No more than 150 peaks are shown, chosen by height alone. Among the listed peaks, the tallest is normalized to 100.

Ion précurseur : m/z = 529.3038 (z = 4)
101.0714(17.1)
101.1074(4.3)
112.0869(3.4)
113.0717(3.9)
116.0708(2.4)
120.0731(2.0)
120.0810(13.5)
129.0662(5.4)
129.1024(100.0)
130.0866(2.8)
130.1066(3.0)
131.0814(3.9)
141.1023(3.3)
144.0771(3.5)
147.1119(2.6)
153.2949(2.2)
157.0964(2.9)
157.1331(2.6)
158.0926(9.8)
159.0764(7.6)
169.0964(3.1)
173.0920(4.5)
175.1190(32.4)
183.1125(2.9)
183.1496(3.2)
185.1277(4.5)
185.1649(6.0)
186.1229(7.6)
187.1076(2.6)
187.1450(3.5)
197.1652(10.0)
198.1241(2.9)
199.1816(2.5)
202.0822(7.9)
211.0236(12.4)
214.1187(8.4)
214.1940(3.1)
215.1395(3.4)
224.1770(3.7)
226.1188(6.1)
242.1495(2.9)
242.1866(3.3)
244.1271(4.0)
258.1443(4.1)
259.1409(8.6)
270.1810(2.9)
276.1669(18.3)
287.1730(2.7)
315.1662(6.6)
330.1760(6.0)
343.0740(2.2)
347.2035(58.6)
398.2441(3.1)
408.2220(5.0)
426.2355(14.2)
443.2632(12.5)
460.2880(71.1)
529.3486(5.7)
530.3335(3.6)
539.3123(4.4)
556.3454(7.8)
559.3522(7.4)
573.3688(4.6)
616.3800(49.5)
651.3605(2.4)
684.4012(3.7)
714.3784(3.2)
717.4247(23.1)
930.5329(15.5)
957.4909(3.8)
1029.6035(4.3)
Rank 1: KISNLQTGDKVNVTGVLATR (confidence 99%)
Modifications: none
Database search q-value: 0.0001
From protein: Hypothetical lipoprotein (H16_B2304, Q0JYT8)
Species: Cupriavidus necator
Neutral mass: 2113.186 Da
Assignments: 175.12 is y1, 276.17 is y2, 347.20 is y3, 460.29 is y4, 559.35 is y5, 616.38 is y6, 717.42 is y7, 930.53 is y9, 1029.60 is y10, 242.19 is b2, 443.26 is b4, 556.35 is b5, 684.40 is b6, 957.49 is b9, 158.09 is y1-NH3, 259.14 is y2-NH3, 330.18 is y3-NH3, 224.18 is b2-H2O, 426.24 is b4-NH3, 101.11 is a1, 214.19 is a2, 129.10 is int. GV-CO, 131.08 is int. TG-CO, 157.10 is int. GV, 157.13 is int. LA-CO, 159.08 is int. TG, 173.09 is int. AT, 185.13 is int. LA, 186.12 is int. VN-CO, 202.08 is int. SN, 214.12 is int. VN, 242.15 is int. LQ, 244.13 is int. DK, 258.14 is int. VTG, 270.18 is int. GVL, 315.17 is int. ISN, 101.07 is Q immonium, 112.09 is R-NH3 immonium, 130.11 is int. GV-CO 13C

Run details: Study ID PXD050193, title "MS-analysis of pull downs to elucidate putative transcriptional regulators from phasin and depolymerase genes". The sample is from Cupriavidus necator H16. Experimental condition: strain: Re2058/pCB113 (derived from H16); material: promoter pull-down eluate from crude protein extract; medium: mineral salts medium with canola oil and urea; treatment: promoter DNA pull-down. The proteins were cleaved with trypsin. MS/MS acquired on Q Exactive HF. Fragments with a clear isotope pattern were recalculated as singly charged ions.